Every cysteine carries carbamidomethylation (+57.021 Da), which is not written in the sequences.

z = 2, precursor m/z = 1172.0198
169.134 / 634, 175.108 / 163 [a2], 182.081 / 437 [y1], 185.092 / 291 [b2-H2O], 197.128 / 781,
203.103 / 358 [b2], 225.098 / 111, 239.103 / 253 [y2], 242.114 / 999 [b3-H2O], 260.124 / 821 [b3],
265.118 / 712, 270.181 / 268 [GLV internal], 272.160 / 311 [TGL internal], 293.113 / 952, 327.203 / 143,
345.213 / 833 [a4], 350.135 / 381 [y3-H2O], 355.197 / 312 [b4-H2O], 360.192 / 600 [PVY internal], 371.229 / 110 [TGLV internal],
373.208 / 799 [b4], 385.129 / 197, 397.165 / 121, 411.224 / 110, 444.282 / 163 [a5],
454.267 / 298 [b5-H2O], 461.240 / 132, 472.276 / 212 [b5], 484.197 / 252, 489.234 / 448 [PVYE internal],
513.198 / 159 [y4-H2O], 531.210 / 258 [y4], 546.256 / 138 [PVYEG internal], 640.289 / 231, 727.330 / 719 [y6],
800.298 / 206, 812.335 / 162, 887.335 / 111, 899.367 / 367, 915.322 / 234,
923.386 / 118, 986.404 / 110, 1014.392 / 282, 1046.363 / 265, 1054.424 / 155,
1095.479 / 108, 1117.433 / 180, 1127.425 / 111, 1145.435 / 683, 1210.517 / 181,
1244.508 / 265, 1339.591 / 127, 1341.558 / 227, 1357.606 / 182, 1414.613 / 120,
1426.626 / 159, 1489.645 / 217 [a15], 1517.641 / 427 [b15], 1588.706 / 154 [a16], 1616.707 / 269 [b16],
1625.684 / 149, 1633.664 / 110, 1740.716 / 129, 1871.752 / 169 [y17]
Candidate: TTGLVCDSGDGVSHMVPVYEGY
Est. probability: 0.90
Elemental formula: C100H151N25O36S2 | Error: +2.4 ppm | Bonds covered: 9 of 21 | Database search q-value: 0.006 | Neutral mass: 2342.025 Da | Cleavage: one end was not made by the enzyme

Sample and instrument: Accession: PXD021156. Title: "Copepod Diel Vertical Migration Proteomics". The sample: organism: Pleuromamma xiphias; material: whole body (single copepod); setting: open ocean, subtropical Atlantic, plankton tow. The digest was prepared with trypsin. Instrument: Q Exactive; fragmentation: HCD.